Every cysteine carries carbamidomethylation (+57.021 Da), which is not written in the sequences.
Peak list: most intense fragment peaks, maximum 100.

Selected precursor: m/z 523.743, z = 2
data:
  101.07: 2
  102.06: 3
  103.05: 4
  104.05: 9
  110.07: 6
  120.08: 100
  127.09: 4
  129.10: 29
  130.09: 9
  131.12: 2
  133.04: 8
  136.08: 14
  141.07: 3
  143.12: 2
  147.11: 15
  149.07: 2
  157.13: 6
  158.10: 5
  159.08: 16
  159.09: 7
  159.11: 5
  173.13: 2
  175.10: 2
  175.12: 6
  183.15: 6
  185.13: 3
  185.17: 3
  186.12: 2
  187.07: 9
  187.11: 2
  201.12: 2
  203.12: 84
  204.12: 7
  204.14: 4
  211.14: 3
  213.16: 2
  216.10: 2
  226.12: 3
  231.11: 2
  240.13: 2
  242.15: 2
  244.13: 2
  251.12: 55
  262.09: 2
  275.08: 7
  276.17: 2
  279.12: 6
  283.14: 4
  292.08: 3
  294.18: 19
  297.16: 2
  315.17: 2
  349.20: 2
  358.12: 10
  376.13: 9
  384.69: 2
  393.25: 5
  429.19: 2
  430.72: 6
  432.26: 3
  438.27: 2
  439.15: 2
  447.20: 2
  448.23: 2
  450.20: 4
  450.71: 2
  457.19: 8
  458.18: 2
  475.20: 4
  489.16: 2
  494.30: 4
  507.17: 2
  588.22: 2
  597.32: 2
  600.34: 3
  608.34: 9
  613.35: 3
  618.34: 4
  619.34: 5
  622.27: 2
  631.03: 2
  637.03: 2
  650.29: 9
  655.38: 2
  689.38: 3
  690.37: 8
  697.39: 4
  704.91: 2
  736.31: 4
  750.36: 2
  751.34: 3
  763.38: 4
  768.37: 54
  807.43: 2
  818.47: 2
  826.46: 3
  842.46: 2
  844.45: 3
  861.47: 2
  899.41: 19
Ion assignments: y1 +K 147.11, y2 +F 294.18, y3 +V 393.25, y4 +T 494.30, y5 +N 608.34, y6 +C 768.37, y6++ 384.69, y7 +M 899.41, b2 +FM 279.12, b3 +C 439.15, y1-H2O 129.10, y1-NH3 130.09, y6-H2O 750.36, y6-NH3 751.34, a2 251.12, internal TV-CO 173.13, internal TV 201.12, internal NT 216.10, internal CN 275.08, internal MC 292.08, internal NTV-H2O 297.16, internal NTV 315.17, internal CNT-H2O 358.12, internal CNT 376.13, internal CNTV 475.20, internal MCNT 507.17, immonium M 104.05, immonium F 120.08, immonium C(cam) 133.04
Peptide candidates:
* FMCNTVFK (99%)
Modifications: only the fixed ones | Calculated monoisotopic mass: 1045.4725 Da | Neutral mass: 1045.471 Da | Order not shown by the fragments: none

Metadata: The specimen is from Homo sapiens. The protease here was trypsin. Ions fragmented via HCD.